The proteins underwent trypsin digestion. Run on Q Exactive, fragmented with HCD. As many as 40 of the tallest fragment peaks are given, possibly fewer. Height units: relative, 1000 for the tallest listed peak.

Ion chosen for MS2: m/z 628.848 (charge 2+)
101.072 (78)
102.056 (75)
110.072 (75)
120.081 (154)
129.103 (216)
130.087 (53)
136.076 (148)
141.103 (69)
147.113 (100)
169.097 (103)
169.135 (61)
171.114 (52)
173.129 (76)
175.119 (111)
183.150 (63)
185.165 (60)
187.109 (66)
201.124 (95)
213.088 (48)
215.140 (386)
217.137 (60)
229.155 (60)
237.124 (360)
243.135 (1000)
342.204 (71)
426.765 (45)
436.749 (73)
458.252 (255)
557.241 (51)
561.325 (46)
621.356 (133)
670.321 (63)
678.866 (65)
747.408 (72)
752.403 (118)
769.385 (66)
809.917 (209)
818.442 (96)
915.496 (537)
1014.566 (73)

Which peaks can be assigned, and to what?
147.113  y1+
561.325  y5+
747.408  y6+
818.442  y7+
915.496  y8+
458.252  y8++
1014.566  y9+
243.135  b2+
342.204  b3+
129.103  y1-H2O+
130.087  y1-NH3+
229.155  y2-NH3+
215.140  a2+
141.103  internal PA-CO
169.097  internal PA
670.321  internal PAWSDL
102.056  imm(E)

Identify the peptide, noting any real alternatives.
IEVPAWSDLVK (high)

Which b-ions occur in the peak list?
b2 and b3.

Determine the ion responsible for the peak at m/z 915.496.
The identity of the m/z 915.496 peak is y8+: the last 8 residues (PAWSDLVK), charge 1+.

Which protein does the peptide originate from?
40S ribosomal protein S19 (AXG93_1712s1130, A0A176W0F6), residues 30 to 40; number of other genes with the same peptide: 1.